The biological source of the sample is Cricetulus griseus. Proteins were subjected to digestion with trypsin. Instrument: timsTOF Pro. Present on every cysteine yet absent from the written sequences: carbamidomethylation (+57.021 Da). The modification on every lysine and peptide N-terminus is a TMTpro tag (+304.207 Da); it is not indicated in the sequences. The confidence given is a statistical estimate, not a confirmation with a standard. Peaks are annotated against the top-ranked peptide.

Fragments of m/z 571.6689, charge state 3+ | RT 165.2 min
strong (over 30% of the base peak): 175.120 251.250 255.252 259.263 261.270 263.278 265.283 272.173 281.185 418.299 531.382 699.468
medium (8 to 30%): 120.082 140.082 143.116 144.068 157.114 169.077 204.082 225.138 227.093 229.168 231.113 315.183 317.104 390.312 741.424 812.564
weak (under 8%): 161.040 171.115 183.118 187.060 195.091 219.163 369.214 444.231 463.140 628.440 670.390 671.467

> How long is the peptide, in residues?
A total of 13 residues.

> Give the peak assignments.
175.120 y1, 272.173 y2, 418.299 b1, 444.231 internal-LCAV, 531.382 b2, 628.440 b3, 670.390 y6, 699.468 b4, 741.424 y7, 812.564 b5

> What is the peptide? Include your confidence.
LLPALCAVLADPR
Confidence: 0.99

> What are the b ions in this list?
b1, b2, b3, b4 and b5.

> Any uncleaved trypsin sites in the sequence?
None present.